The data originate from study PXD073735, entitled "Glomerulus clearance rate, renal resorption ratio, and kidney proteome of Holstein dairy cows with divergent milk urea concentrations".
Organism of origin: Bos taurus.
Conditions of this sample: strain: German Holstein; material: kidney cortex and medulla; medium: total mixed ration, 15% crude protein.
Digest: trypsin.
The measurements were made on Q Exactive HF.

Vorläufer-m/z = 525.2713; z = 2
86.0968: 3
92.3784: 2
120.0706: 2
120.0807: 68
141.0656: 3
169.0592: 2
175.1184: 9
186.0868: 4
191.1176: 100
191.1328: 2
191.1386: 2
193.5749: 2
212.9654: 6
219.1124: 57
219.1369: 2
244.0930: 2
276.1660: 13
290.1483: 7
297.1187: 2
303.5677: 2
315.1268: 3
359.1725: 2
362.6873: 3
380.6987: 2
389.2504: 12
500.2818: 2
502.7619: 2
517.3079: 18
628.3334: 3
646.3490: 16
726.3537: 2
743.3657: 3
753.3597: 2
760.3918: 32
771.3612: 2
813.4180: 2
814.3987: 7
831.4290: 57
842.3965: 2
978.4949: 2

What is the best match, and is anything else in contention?
AFANEQLTR
How sure: almost certain, 99%

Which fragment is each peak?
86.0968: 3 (imm(L/I))
92.3784: 2 (unassigned)
120.0706: 2 (unassigned)
120.0807: 68 (imm(F))
141.0656: 3 (unassigned)
169.0592: 2 (unassigned)
175.1184: 9 (y1)
186.0868: 4 (internal-AN)
191.1176: 100 (a2)
191.1328: 2 (unassigned)
191.1386: 2 (unassigned)
193.5749: 2 (unassigned)
212.9654: 6 (unassigned)
219.1124: 57 (b2)
219.1369: 2 (unassigned)
244.0930: 2 (internal-NE)
276.1660: 13 (y2)
290.1483: 7 (b3)
297.1187: 2 (internal-ANE-H2O)
303.5677: 2 (unassigned)
315.1268: 3 (internal-ANE)
359.1725: 2 (unassigned)
362.6873: 3 (unassigned)
380.6987: 2 (y6^2+)
389.2504: 12 (y3)
500.2818: 2 (y4-NH3)
502.7619: 2 (unassigned)
517.3079: 18 (y4)
628.3334: 3 (y5-H2O)
646.3490: 16 (y5)
726.3537: 2 (unassigned)
743.3657: 3 (y6-NH3)
753.3597: 2 (unassigned)
760.3918: 32 (y6)
771.3612: 2 (unassigned)
813.4180: 2 (y7-H2O)
814.3987: 7 (y7-NH3)
831.4290: 57 (y7)
842.3965: 2 (unassigned)
978.4949: 2 (y8)

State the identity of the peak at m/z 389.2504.
The m/z 389.2504 peak is y3, meaning the last 3 residues (LTR), charge 1+.

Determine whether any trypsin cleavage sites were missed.
No site was missed.